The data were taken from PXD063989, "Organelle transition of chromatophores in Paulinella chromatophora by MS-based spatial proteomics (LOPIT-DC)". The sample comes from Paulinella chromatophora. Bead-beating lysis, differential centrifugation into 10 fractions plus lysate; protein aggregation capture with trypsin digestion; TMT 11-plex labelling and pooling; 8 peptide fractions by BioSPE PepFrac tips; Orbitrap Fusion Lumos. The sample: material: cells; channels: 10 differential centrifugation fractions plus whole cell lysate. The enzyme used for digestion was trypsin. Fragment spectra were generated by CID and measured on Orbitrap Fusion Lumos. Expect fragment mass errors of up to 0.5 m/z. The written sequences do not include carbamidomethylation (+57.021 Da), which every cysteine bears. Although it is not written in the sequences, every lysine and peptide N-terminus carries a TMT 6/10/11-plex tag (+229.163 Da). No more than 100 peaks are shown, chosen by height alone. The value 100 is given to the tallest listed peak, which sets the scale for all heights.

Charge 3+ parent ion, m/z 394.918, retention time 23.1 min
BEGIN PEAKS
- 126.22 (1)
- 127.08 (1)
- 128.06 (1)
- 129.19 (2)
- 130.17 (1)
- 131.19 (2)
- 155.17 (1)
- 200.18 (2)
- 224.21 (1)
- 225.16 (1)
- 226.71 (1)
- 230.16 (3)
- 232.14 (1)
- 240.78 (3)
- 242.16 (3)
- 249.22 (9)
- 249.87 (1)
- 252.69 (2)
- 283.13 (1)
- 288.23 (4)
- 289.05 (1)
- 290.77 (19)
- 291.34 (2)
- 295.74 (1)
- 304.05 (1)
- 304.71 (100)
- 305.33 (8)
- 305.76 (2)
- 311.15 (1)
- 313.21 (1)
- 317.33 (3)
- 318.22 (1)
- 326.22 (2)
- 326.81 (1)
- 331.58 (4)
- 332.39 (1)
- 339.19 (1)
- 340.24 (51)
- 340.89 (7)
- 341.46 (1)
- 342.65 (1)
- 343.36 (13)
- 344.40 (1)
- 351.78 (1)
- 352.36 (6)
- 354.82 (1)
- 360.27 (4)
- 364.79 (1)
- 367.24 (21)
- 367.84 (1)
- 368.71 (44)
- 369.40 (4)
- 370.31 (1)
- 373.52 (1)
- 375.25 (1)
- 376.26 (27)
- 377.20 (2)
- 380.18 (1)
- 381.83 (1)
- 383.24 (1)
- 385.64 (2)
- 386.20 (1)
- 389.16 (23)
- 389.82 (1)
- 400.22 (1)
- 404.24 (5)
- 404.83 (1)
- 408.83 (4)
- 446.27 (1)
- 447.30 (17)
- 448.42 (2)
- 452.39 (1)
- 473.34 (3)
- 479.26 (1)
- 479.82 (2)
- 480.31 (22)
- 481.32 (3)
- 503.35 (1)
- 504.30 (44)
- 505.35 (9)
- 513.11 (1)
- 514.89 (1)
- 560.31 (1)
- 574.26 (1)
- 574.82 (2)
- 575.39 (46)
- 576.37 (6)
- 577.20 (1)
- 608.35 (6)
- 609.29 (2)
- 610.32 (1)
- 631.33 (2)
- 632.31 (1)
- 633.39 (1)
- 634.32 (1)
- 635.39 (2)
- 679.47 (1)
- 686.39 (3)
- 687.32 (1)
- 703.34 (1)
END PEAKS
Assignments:
ion	m/z
y1 +K	376.26
y2 +A	447.30
y3 +G	504.30
y3(2+)	252.69
y4 +A	575.39
y4(2+)	288.23
y5(2+) +Q	352.36
y6(2+) +I	408.83
b1 +H	367.24
b2 +I	480.31
b2(2+)	240.78
b3 +Q	608.35
b3(2+)	304.71
b4(2+) +A	340.24
b5(2+) +G	368.71
b6(2+) +A	404.24
y5-NH3	686.39
prec-H2O(3+)	389.16
y1+i	377.20
y2+i	448.42
b2+i	481.32
y3+i	505.35
y4+i	576.37
b3+i	609.29
y5-NH3+i	687.32
Peptide: HIQAGAK
Confidence in the match: 99%
PTMs: only the fixed ones
Elemental formula: C47[13C]8H93N13[15N]2O13
Calculated mass: 1181.7286 Da
Explained intensity: 76%
Protein: Glyceraldehyde-3-phosphate dehydrogenase (gap2, B1X4I9)
Protein positions: 113-119
Neutral mass: 1181.732 Da